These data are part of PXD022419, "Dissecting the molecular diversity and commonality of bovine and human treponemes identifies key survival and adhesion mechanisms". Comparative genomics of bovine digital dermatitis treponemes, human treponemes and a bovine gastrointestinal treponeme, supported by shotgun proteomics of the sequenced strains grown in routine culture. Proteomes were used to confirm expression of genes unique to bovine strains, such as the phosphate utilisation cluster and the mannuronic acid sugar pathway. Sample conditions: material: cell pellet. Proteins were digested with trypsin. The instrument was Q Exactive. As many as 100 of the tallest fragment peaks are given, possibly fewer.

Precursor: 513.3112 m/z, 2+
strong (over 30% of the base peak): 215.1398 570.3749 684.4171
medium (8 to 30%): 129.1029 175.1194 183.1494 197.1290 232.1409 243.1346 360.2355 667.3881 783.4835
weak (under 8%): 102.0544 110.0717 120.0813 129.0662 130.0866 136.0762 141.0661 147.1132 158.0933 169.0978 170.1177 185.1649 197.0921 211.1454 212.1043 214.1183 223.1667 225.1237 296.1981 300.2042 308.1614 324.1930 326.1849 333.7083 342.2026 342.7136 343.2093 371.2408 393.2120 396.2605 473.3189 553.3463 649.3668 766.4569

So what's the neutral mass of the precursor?
M = (m/z − 1.00728) × 2 = 1024.608 Da.

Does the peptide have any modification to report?
No reportable modification.

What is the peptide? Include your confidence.
#1 ELVNPIKGR - almost certain, 99%

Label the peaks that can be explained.
175.1194 is y1 +R, 232.1409 is y2 +G, 360.2355 is y3 +K, 473.3189 is y4 +I, 570.3749 is y5 +P, 684.4171 is y6 +N, 342.7136 is y6(2+), 783.4835 is y7 +V, 243.1346 is b2 +EL, 342.2026 is b3 +V, 158.0933 is y1-NH3, 343.2093 is y3-NH3, 553.3463 is y5-NH3, 667.3881 is y6-NH3, 766.4569 is y7-NH3, 225.1237 is b2-H2O, 324.1930 is b3-H2O, 102.0544 is a1, 215.1398 is a2, 183.1494 is int. PI-CO, 211.1454 is int. PI, 212.1043 is int. NP, 214.1183 is int. VN, 396.2605 is int. PIKG

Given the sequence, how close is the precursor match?
Against the calculated m/z of 513.3087, the error is +4.8 ppm.

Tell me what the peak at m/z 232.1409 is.
For m/z 232.1409, the assignment is y2: the last 2 residues (GR), charge 1+.

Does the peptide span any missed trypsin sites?
The peptide has 1, after K7.

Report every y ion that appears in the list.
y1, y2, y3, y4, y5, y6 and y7.